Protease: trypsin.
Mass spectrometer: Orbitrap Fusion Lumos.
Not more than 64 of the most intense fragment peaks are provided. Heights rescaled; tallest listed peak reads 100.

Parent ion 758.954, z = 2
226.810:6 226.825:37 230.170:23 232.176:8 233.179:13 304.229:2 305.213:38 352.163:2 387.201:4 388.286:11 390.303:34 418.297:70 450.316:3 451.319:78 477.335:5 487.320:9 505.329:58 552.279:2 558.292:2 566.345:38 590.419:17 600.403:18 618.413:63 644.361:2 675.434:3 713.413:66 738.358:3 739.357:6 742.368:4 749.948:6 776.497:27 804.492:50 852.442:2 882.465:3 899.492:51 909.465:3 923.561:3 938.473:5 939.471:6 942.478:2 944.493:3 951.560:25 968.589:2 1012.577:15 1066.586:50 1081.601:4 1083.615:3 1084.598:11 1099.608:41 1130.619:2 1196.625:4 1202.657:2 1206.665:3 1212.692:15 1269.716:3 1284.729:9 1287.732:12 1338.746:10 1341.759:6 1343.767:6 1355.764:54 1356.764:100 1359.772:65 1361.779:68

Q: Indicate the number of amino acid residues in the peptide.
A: Length: 7 residues.

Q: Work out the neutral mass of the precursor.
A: Multiplying (m/z − 1.00728) by 2 gives a neutral mass of 1515.893 Da.

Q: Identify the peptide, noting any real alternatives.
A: (tmtpro)-LSLWFDK(tmtpro), 99%

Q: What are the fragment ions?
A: 305.213 = intact tag, 387.201 = int. SLW, 390.303 = a1, 418.297 = b1, 451.319 = y1, 477.335 = a2, 487.320 = b2-H2O, 505.329 = b2, 566.345 = y2, 590.419 = a3, 600.403 = b3-H2O, 618.413 = b3, 713.413 = y3, 749.948 = precursor-H2O++, 776.497 = a4, 804.492 = b4, 882.465 = y4-NH3, 899.492 = y4, 923.561 = a5, 951.560 = b5, 1012.577 = y5, 1066.586 = b6, 1081.601 = y6-H2O, 1099.608 = y6

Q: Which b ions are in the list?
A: b1, b2, b3, b4, b5 and b6.

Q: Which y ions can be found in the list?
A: y1, y2, y3, y4, y5 and y6.

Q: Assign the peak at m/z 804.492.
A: The peak at m/z 804.492 is the ion b4, which here means the first 4 residues (LSLW), charge 1+.